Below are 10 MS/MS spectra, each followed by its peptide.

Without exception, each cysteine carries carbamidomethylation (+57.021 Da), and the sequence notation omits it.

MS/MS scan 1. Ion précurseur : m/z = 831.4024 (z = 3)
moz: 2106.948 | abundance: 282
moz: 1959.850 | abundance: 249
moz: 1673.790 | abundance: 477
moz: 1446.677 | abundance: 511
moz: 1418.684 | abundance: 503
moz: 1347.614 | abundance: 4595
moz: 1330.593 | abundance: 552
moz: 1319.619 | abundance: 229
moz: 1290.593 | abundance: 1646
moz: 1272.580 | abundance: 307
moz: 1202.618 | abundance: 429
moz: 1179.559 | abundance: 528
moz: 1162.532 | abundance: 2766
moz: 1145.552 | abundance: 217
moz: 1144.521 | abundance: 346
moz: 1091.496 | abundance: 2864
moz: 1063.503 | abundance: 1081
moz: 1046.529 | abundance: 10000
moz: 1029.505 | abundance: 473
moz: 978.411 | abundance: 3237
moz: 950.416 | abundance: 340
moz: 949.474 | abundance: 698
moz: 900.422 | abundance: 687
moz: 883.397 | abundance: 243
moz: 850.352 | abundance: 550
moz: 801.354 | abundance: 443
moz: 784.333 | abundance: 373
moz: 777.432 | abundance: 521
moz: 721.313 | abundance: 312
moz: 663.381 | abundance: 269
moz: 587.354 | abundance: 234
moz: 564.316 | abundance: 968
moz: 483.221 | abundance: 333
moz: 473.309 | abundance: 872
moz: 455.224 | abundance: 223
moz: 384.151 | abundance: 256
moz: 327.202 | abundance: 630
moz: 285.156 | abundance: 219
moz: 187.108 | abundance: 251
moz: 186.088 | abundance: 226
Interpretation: SVEMHHEQLAQGVPGDNVGFNVK [99%]
Peaks accounted for: y5 at 564.32 | y6 at 663.38 | y7 at 777.43 | y9 at 949.47 | y10 at 1046.53 | y12 at 1202.62 | b2 at 187.11 | b6 at 721.31 | b7 at 850.35 | b8 at 978.41 | b9 at 1091.50 | b10 at 1162.53 | b11 at 1290.59 | b12 at 1347.61 | b13 at 1446.68 | y10-17 at 1029.51 | b10-18 at 1144.52 | b11-18 at 1272.58 | b12-17 at 1330.59 | a8 at 950.42 | a9 at 1063.50 | a12 at 1319.62 | a13 at 1418.68 | int QG at 186.09 | int QGV at 285.16 | int PGDN at 384.15 | int PGDNV at 483.22

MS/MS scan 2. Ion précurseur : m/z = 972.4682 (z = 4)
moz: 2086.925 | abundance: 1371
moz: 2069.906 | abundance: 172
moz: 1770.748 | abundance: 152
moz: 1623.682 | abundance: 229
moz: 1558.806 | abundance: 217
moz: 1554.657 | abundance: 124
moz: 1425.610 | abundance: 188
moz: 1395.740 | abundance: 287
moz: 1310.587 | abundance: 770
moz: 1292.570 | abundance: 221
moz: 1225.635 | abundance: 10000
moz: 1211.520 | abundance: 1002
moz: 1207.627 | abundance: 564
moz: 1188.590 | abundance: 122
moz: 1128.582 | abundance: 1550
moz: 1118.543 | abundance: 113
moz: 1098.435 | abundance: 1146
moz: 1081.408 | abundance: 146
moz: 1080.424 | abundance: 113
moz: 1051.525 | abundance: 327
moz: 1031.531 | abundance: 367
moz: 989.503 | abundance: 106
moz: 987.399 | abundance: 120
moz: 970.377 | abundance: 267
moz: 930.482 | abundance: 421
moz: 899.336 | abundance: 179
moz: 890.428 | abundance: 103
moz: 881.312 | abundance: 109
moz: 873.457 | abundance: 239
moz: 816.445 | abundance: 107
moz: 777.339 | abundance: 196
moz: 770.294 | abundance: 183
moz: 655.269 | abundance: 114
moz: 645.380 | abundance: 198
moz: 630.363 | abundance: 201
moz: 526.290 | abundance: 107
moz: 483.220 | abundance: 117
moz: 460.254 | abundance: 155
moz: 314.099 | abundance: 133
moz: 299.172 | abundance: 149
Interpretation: (-17.03)-QKDQGDDEAQLVDESFLNALEYGLPPTGGWGLGIDR [99%]
Peaks accounted for: y4 at 460.25 | y6 at 630.36 | y7 at 816.45 | y8 at 873.46 | y9 at 930.48 | y10 at 1031.53 | y11 at 1128.58 | y12 at 1225.64 | y14 at 1395.74 | y15 at 1558.81 | b4 at 483.22 | b6 at 655.27 | b7 at 770.29 | b8 at 899.34 | b9 at 970.38 | b10 at 1098.44 | b11 at 1211.52 | b12 at 1310.59 | b13 at 1425.61 | b14 at 1554.66 | b19 at 2086.93 | y12-18 at 1207.63 | b10-18 at 1080.42 | b10-17 at 1081.41 | b12-18 at 1292.57 | b15-18 at 1623.68 | b16-18 at 1770.75 | b19-17 at 2069.91 | int LNA at 299.17

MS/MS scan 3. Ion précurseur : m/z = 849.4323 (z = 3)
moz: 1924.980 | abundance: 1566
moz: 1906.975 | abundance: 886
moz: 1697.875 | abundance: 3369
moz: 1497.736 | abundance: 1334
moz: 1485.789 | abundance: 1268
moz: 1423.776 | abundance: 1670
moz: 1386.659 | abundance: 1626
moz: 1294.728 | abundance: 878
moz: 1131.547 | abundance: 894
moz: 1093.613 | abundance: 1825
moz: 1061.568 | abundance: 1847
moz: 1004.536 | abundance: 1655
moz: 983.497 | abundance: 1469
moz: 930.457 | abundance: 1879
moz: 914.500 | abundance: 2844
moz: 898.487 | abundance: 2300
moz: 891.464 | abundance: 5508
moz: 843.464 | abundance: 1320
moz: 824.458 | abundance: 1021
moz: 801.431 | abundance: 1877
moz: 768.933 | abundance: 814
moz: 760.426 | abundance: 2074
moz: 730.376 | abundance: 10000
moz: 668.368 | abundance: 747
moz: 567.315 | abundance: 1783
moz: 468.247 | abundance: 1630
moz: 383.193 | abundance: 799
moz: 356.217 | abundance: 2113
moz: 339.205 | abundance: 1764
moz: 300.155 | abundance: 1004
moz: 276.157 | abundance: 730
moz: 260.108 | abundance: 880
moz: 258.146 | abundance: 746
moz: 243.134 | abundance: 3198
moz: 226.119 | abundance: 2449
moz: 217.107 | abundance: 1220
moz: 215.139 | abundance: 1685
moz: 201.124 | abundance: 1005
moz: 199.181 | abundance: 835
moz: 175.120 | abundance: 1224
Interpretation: GVPQIEVTFDVDANGIMNVSALEK [90%]
Peaks accounted for: y2 at 276.16 | y7 at 760.43 | y8 at 891.46 | y9 at 1004.54 | y10 at 1061.57 | b8 at 824.46 | y2-18 at 258.15

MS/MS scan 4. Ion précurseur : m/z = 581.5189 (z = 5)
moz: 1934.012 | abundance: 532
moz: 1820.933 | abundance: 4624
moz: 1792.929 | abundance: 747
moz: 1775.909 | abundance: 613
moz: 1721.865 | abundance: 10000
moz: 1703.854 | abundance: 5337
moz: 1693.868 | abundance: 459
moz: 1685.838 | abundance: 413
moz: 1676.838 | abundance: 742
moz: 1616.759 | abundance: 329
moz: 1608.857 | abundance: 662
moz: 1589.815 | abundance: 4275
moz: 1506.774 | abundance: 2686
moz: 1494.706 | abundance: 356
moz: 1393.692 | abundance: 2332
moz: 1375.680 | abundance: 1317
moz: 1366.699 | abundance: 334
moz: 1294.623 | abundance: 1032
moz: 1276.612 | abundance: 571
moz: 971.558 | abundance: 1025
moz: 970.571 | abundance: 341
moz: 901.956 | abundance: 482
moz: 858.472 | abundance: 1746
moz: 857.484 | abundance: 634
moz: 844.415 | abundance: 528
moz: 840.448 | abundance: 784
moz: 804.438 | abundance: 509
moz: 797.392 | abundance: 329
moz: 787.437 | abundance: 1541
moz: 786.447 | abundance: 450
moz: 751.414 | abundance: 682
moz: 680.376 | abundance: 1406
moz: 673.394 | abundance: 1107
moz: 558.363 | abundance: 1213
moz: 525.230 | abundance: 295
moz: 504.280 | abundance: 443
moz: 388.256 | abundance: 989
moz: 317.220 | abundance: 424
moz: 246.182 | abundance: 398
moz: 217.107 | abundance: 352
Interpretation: VKDFVASHDGHTVITNVLIANNGIAAVK [90%]
Peaks accounted for: y2 at 246.18 | y3 at 317.22 | y4 at 388.26 | y6 at 558.36 | y8 at 786.45 | y9 at 857.48 | y10 at 970.57 | b12 at 1294.62 | b13 at 1393.69 | b14 at 1506.77 | b16 at 1721.87 | b17 at 1820.93 | b18 at 1934.01 | b12-18 at 1276.61 | b13-18 at 1375.68 | b15-18 at 1589.82 | b16-18 at 1703.85 | b17-18^2 at 901.96 | a16 at 1693.87 | a17 at 1792.93

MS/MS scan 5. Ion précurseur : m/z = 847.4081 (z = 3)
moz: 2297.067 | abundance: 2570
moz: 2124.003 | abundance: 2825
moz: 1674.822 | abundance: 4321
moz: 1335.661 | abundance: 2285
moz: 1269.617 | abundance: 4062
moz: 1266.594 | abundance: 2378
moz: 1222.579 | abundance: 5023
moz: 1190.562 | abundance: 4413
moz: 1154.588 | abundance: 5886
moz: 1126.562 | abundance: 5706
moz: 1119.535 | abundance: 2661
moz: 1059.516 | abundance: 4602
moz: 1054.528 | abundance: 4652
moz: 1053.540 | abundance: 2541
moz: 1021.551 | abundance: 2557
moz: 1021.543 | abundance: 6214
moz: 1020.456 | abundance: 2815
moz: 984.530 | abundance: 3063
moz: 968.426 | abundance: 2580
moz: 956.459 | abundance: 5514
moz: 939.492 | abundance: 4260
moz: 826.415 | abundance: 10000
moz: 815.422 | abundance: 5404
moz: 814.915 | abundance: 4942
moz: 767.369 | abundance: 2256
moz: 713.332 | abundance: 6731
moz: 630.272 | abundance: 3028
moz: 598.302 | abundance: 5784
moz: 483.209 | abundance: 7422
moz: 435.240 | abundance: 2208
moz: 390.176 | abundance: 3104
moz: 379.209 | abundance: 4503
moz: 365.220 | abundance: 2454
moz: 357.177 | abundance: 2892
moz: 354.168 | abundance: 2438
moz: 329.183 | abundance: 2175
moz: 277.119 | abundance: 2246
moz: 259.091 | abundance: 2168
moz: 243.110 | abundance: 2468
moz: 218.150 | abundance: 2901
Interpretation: ATAGDTHLGGQDFDTNLLDYCKK [90%]
Peaks accounted for: y3 at 435.24 | y4 at 598.30 | y5 at 713.33 | y6 at 826.42 | y7 at 939.49 | y8 at 1053.54 | y9 at 1154.59 | y10 at 1269.62 | y20 at 2297.07 | b8 at 767.37 | int GGQ at 243.11 | int TNL at 329.18

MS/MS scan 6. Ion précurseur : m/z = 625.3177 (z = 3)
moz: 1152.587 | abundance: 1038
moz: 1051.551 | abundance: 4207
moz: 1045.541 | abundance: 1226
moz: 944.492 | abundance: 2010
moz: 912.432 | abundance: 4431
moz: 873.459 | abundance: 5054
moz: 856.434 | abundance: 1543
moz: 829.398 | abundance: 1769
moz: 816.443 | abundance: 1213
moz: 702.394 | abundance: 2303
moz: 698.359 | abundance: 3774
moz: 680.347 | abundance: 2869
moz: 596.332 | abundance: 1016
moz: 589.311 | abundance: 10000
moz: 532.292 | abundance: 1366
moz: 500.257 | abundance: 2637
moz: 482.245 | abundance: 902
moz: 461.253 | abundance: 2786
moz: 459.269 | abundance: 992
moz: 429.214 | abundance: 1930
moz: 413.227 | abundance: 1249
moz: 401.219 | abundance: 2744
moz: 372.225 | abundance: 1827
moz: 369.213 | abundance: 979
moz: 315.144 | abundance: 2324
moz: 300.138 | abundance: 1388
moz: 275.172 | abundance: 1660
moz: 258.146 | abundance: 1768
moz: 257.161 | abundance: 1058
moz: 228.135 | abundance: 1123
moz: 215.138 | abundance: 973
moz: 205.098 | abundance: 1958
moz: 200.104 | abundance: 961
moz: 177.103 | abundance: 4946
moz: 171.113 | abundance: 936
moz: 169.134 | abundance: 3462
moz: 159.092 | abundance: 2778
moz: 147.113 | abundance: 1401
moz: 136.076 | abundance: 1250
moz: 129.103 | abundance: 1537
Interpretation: MPALSPTMTAGNIGAWQK [98%]
Peaks accounted for: y1 at 147.11 | y2 at 275.17 | y3 at 461.25 | y4 at 532.29 | y5 at 589.31 | y6 at 702.39 | y7 at 816.44 | y8 at 873.46 | y9 at 944.49 | y10 at 1045.54 | b3 at 300.14 | b4 at 413.23 | b5 at 500.26 | b7 at 698.36 | b8 at 829.40 | y1-18 at 129.10 | y2-18 at 257.16 | y2-17 at 258.15 | y8-17 at 856.43 | b5-18 at 482.25 | b7-18 at 680.35 | b9-18 at 912.43 | int IG at 171.11 | int NI at 228.14 | int WQ at 315.14 | int PALS at 369.21 | Imm-W at 159.09

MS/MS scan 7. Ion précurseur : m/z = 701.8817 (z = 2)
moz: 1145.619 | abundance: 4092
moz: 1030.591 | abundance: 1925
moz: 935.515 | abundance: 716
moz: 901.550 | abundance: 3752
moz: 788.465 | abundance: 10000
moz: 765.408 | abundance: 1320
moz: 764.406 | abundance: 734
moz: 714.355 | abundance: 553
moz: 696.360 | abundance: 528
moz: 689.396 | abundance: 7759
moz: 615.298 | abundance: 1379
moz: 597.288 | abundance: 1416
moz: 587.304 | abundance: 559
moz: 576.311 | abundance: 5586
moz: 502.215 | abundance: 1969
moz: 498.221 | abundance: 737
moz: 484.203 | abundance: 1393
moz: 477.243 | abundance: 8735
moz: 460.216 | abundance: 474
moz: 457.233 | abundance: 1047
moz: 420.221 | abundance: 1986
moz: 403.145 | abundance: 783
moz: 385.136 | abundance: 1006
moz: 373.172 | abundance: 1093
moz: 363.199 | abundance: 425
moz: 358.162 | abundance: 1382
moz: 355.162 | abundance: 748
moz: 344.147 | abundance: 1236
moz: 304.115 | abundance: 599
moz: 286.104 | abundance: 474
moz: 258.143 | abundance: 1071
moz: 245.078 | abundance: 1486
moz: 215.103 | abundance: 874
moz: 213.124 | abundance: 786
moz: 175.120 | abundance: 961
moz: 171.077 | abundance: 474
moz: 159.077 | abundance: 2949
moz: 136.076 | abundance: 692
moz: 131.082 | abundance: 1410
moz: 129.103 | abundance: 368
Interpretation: SAVDEIVLVGGSTR [99%]
Peaks accounted for: y1 at 175.12 | y3 at 363.20 | y4 at 420.22 | y5 at 477.24 | y6 at 576.31 | y7 at 689.40 | y8 at 788.47 | y9 at 901.55 | y10 at 1030.59 | y11 at 1145.62 | b2 at 159.08 | b3 at 258.14 | b4 at 373.17 | b5 at 502.22 | b6 at 615.30 | y5-17 at 460.22 | b4-18 at 355.16 | b5-18 at 484.20 | b6-18 at 597.29 | b7-18 at 696.36 | a2 at 131.08 | a6 at 587.30 | int VD at 215.10 | int DE at 245.08 | int VDE at 344.15 | int DEI at 358.16 | int VDEI at 457.23

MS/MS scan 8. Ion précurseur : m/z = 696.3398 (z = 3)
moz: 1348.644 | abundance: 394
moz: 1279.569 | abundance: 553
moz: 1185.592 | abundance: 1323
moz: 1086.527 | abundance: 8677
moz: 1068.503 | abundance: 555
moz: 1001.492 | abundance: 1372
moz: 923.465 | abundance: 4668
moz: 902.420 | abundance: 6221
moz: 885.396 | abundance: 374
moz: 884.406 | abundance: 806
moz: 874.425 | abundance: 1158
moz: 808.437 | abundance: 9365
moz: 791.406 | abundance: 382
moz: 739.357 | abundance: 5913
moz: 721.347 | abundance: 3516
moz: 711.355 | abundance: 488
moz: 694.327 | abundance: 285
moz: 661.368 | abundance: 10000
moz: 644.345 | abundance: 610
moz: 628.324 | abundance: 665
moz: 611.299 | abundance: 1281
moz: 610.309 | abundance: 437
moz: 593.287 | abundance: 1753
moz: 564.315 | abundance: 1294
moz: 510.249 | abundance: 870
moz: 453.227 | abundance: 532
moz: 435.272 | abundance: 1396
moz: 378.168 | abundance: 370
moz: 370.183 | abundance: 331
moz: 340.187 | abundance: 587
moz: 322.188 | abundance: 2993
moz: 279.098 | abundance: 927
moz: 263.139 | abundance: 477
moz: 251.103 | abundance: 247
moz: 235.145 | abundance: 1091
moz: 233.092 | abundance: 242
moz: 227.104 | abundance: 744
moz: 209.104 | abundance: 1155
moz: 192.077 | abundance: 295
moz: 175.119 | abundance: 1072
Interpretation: AHLMGTQYVYDFPELFR [99%]
Peaks accounted for: y1 at 175.12 | y3 at 435.27 | y4 at 564.32 | y5 at 661.37 | y6 at 808.44 | y7 at 923.47 | y8 at 1086.53 | y9 at 1185.59 | b2 at 209.10 | b3 at 322.19 | b4 at 453.23 | b5 at 510.25 | b6 at 611.30 | b7 at 739.36 | b7^2 at 370.18 | b8 at 902.42 | b9 at 1001.49 | b11 at 1279.57 | y5-17 at 644.35 | y6-17 at 791.41 | b6-18 at 593.29 | b7-18 at 721.35 | b8-18 at 884.41 | b8-17 at 885.40 | a8 at 874.43 | int PE at 227.10 | int YV-28 at 235.15 | int YD-28 at 251.10 | int YV at 263.14 | int YD at 279.10 | int PEL at 340.19 | int VYD at 378.17

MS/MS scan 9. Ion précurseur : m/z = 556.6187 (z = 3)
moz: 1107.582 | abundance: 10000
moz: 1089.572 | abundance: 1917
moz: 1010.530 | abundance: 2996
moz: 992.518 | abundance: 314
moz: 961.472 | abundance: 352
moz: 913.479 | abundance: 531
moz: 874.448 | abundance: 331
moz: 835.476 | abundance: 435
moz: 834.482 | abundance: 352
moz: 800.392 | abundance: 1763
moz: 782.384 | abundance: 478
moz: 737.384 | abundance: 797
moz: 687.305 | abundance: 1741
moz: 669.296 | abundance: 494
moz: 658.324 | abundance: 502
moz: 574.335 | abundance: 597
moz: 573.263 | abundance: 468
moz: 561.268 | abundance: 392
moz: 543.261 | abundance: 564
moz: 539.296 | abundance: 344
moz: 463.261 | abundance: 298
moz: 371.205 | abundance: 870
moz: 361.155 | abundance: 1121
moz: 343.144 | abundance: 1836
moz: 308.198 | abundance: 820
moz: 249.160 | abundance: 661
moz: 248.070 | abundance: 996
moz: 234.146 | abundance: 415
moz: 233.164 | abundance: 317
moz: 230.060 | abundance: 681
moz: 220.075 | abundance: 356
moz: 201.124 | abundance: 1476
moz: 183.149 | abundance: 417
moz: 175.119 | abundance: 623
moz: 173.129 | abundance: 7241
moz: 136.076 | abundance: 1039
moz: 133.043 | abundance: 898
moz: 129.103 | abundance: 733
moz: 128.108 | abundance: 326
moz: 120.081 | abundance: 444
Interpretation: TVCSLPPIINSDHSK [99%]
Peaks accounted for: y2 at 234.15 | y3 at 371.21 | y5 at 573.26 | y6 at 687.31 | y7 at 800.39 | y8 at 913.48 | y9 at 1010.53 | y10 at 1107.58 | b2 at 201.12 | b3 at 361.16 | b5 at 561.27 | b6 at 658.32 | y1-18 at 129.10 | y6-18 at 669.30 | y7-18 at 782.38 | y9-18 at 992.52 | y10-18 at 1089.57 | b3-18 at 343.14 | b5-18 at 543.26 | a2 at 173.13 | int CS-28 at 220.08 | int CS-18 at 230.06 | int CS at 248.07 | int LPP at 308.20 | Imm-C(cam) at 133.04

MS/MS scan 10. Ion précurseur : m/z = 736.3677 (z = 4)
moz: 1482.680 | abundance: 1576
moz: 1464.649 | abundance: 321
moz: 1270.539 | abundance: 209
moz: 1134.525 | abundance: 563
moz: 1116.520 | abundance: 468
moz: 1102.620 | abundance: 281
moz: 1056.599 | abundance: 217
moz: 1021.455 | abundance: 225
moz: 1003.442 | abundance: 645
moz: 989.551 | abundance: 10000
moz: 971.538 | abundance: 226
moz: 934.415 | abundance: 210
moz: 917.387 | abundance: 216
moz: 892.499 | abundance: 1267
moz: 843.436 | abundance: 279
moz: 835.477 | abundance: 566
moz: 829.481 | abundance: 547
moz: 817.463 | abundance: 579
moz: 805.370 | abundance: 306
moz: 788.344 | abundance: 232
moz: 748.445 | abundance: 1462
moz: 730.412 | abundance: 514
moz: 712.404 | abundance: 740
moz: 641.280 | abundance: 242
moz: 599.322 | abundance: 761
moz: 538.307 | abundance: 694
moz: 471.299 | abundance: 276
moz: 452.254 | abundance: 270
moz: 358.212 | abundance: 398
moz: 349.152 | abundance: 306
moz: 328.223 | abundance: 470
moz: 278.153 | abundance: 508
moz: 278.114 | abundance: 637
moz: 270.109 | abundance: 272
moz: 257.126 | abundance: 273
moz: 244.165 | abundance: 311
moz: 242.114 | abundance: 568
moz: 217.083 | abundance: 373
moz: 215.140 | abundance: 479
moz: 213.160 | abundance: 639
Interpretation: VLSEDNFESLYNAAASEIPGSPIFIMK [99%]
Peaks accounted for: y2 at 278.15 | y4 at 538.31 | y6 at 748.45 | y7 at 835.48 | y8 at 892.50 | y9 at 989.55 | b2 at 213.16 | b7 at 805.37 | b8 at 934.42 | b9 at 1021.46 | b10 at 1134.53 | b13 at 1482.68 | y7-18 at 817.46 | y9-18 at 971.54 | b6-17 at 641.28 | b7-17 at 788.34 | b8-17 at 917.39 | b9-18 at 1003.44 | b10-18 at 1116.52 | int SE at 217.08 | int PGS at 242.11 | int NAA at 257.13 | int YN at 278.11 | int YNA at 349.15 | int PIF at 358.21 | int PGSPI at 452.25 | int PIFI at 471.30 | int PGSPIF at 599.32

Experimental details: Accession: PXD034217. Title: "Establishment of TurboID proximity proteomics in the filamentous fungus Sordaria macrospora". Sample species: Sordaria macrospora. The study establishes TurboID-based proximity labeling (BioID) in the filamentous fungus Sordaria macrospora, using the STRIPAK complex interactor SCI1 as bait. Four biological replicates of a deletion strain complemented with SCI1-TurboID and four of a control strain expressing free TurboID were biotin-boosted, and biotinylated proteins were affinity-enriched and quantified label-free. Digestion protease: trypsin. Data were collected on Q Exactive HF. Processing: isotope clusters collapsed and converted to charge 1; other peaks left as measured.